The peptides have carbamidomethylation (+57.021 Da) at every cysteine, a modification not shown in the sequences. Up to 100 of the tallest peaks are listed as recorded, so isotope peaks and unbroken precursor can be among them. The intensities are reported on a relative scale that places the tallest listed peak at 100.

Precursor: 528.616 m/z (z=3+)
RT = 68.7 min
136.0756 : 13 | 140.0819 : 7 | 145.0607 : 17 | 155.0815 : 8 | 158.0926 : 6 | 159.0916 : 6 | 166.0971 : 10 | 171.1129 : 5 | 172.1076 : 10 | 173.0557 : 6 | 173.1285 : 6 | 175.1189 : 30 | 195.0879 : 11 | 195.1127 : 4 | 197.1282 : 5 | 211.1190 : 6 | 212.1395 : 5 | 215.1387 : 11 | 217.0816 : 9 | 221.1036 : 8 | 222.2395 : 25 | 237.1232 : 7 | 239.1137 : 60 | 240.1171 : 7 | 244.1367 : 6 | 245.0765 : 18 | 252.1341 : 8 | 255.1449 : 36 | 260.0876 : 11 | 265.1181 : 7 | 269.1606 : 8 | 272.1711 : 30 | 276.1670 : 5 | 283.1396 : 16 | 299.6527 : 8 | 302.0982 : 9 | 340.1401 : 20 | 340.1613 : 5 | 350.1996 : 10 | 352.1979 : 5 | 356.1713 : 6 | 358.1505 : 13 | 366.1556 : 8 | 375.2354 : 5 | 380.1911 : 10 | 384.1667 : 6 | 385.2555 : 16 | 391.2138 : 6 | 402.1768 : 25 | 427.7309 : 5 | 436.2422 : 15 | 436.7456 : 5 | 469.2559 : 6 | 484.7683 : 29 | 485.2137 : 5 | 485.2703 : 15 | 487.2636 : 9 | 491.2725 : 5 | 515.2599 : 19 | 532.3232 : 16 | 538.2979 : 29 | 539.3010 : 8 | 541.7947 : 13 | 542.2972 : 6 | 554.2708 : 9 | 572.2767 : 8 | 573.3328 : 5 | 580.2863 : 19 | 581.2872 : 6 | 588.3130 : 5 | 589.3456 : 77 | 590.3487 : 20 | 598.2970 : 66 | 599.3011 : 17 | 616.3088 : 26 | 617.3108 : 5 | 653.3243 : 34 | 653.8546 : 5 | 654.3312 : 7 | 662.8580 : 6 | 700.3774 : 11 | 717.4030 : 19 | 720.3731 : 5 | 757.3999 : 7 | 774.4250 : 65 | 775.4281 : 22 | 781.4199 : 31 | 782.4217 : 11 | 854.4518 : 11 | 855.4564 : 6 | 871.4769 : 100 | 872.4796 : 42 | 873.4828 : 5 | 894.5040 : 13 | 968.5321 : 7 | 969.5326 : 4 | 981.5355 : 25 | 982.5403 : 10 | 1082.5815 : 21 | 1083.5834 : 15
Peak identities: 175.12: y1 +R | 272.17: y2 +P | 385.26: y3 +L | 532.32: y4 +F | 589.35: y5 +G | 717.40: y6 +Q | 774.43: y7 +G | 871.48: y8 +P | 436.24: y8++ | 968.53: y9 +P | 484.77: y9++ | 239.11: b2 +HT | 402.18: b3 +Y | 515.26: b4 +I | 616.31: b5 +T | 158.09: y1-NH3 | 255.14: y2-NH3 | 700.38: y6-NH3 | 757.40: y7-NH3 | 854.45: y8-NH3 | 427.73: y8-NH3++ | 221.10: b2-H2O | 384.17: b3-H2O | 598.30: b5-H2O | 299.65: b5-H2O++ | 211.12: a2 | 487.26: a4 | 588.31: a5 | 155.08: internal PG | 195.11: internal PP | 197.13: internal IT-H2O | 215.14: internal IT | 237.12: internal TY-CO | 252.13: internal PPG | 265.12: internal TY | 283.14: internal PGQ | 340.16: internal PGQG | 380.19: internal PPGQ | 136.08: imm. Y | 240.12: b2 isotope | 436.75: y8++ isotope | 485.27: y9++ isotope | 590.35: y5 isotope | 599.30: b5-H2O isotope | 617.31: b5 isotope | 775.43: y7 isotope | 855.46: y8-NH3 isotope | 872.48: y8 isotope | 873.48: y8 2nd isotope | 969.53: y9 isotope
Best candidate: HTYITPPGQGFLPR
Probability: 99%
Molecular formula: C74H110N20O19; Matched intensity: 64%; Backbone bonds with an ion: 12 of 13; Protein: Glycoprotease 2 (GCP2, A0A151TXS5); Protein positions: 33-46; Organism: Cajanus cajan; Neutral mass: 1582.826 Da
Apparently also in the isolation window: SGDELTSLKDYVTR (3+), giving 145.06: b2 | 260.09: b3 | 276.17: y2 | 375.24: y3 | 538.30: y4 | 653.32: y5 | 781.42: y6 | 894.50: y7 | 981.54: y8 | 1082.58: y9

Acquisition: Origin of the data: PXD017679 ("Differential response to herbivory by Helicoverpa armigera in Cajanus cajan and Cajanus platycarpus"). Source organism: Cajanus cajan. Sample details: material: leaf. Protein cleavage by trypsin. Analysis was carried out on Q Exactive HF.